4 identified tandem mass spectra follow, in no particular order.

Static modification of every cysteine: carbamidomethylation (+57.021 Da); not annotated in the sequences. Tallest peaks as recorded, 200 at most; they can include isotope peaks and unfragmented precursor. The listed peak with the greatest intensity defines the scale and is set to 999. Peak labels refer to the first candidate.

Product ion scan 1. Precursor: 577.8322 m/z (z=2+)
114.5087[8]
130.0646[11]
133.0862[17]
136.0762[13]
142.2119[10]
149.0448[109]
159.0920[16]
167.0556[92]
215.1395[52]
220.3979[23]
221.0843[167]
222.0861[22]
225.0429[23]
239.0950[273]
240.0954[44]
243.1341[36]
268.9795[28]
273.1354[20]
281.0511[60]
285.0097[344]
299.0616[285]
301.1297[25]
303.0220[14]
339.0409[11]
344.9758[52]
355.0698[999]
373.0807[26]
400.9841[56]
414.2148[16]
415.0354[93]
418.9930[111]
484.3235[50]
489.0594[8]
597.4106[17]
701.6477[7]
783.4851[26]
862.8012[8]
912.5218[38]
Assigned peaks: 484.32 -> y4, 597.41 -> y5, 783.49 -> y6, 912.52 -> y7, 243.13 -> b2, 215.14 -> a2, 159.09 -> imm(W)
Leading candidate: LEEWLPVLR
Estimated confidence: 90%

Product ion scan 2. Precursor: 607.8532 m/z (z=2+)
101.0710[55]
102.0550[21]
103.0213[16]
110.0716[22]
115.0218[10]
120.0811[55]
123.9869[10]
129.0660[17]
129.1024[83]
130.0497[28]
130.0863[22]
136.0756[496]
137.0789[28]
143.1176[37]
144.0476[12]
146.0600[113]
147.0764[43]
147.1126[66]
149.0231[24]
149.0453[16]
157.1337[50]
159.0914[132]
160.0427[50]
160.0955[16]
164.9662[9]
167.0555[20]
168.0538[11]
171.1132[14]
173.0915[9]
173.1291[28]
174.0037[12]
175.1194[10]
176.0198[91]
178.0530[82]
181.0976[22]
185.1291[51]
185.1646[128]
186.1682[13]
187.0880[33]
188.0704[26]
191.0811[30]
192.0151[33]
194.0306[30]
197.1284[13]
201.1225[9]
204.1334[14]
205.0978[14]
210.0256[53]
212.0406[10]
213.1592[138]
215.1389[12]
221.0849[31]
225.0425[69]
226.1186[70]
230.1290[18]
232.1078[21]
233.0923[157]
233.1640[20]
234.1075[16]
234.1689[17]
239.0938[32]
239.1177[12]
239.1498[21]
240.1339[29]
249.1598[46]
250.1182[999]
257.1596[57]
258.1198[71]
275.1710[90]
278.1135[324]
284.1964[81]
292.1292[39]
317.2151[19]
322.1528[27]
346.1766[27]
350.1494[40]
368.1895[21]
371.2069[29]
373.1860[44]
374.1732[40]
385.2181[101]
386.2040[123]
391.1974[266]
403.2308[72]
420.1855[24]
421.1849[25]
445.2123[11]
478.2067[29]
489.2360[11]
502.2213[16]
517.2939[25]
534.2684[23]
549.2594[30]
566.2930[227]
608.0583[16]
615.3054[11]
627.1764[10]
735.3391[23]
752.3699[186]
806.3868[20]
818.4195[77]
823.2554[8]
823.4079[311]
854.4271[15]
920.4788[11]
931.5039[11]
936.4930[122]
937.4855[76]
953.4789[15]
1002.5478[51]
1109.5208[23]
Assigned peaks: 147.11 -> y1, 204.13 -> y2, 317.22 -> y3, 517.29 -> y5, 818.42 -> y8, 931.50 -> y9, 1002.55 -> y10, 213.16 -> b2, 284.20 -> b3, 129.10 -> y1-H2O, 130.09 -> y1-NH3, 185.16 -> a2, 102.06 -> imm(E), 186.17 -> a2 isotope
Leading candidate: VLAITAEAEIGK
Estimated confidence: 90%

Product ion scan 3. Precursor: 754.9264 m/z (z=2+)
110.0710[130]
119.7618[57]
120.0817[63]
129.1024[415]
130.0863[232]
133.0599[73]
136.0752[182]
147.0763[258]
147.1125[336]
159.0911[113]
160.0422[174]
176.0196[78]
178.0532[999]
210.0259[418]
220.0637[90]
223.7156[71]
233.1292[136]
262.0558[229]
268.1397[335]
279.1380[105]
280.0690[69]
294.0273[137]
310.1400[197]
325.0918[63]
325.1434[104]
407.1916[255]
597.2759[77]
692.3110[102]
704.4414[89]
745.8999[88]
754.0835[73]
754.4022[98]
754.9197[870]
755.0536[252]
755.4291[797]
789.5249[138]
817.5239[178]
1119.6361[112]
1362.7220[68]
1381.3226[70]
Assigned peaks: 147.11 -> y1, 692.31 -> y6, 268.14 -> b2, 704.44 -> b6, 817.52 -> b7, 1119.64 -> b10, 1362.72 -> b12, 129.10 -> y1-H2O, 130.09 -> y1-NH3, 789.52 -> a7, 754.92 -> prec++
Leading candidate: (-17.03)-QRPIIIITSNNEK
Estimated confidence: 90%

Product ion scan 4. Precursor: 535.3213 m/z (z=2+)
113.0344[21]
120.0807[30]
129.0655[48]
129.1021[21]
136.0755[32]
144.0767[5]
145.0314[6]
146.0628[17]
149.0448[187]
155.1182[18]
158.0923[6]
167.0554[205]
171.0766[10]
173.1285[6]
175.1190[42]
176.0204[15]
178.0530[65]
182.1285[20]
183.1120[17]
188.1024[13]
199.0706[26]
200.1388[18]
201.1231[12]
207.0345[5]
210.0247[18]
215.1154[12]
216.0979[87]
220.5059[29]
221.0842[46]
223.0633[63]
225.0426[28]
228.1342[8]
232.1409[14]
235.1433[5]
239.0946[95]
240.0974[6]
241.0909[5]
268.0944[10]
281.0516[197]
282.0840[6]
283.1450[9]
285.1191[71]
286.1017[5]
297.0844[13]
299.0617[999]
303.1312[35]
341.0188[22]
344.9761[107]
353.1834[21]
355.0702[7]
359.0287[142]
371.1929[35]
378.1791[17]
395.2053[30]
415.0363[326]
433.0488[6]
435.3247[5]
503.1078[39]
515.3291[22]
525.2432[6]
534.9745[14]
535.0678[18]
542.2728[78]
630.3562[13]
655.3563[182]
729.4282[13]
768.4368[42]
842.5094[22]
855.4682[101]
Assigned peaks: 175.12 -> y1, 515.33 -> y5, 630.36 -> y6, 729.43 -> y7, 842.51 -> y8, 228.13 -> b2, 158.09 -> y1-NH3, 200.14 -> a2
Leading candidate: QVLVDGLAVR
Estimated confidence: 90%

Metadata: The protein sample was treated with trypsin for digestion. Instrument of acquisition: Orbitrap Fusion. Fragment peaks have been charge-reduced to 1+ wherever their charge could be determined.